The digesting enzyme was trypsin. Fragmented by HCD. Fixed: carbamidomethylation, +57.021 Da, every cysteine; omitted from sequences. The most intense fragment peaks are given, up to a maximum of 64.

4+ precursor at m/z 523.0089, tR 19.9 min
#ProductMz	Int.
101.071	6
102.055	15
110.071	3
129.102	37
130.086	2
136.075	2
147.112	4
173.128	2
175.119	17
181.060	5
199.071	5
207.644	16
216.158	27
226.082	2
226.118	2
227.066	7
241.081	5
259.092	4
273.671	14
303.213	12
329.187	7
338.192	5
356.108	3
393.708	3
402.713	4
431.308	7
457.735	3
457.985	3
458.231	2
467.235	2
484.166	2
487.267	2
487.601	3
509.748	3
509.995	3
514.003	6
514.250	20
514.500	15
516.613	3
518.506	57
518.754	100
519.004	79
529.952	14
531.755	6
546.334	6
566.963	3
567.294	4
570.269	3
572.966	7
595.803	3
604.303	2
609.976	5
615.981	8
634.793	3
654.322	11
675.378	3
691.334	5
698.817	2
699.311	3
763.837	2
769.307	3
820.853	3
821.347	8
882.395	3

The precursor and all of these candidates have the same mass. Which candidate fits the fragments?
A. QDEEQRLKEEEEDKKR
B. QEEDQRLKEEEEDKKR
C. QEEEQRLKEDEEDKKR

A, QDEEQRLKEEEEDKKR.

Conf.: almost certain
Ions assigned:
- 101.071: a1
- 102.055: immonium E
- 175.119: y1
- 207.644: y3-17^2
- 216.158: y3^2
- 226.082: b2-18
- 227.066: b2-17
- 241.081: internal EE-18
- 259.092: internal EE
- 273.671: y4^2
- 303.213: y2
- 329.187: y5-18^2
- 338.192: y5^2
- 356.108: b3-17
- 393.708: y6-18^2
- 402.713: y6^2
- 431.308: y3
- 458.231: y7-18^2
- 467.235: y7^2
- 484.166: b4-18
- 487.267: y11^3
- 487.601: y11^3 M+1
- 518.506: precursor-18^4
- 518.754: precursor-17^4
- 519.004: precursor-17^4 M+1
- 529.952: y12^3
- 531.755: y8^2
- 546.334: y4
- 570.269: b9-17^2
- 572.966: y13^3
- 595.803: y9^2
- 615.981: y14^3
- 634.793: b10-17^2
- 654.322: y15^3
- 675.378: y5
- 698.817: b11-18^2
- 699.311: b11-17^2
- 763.837: b12-17^2
- 769.307: b6-17
- 820.853: b13-18^2
- 821.347: b13-17^2
- 882.395: b7-17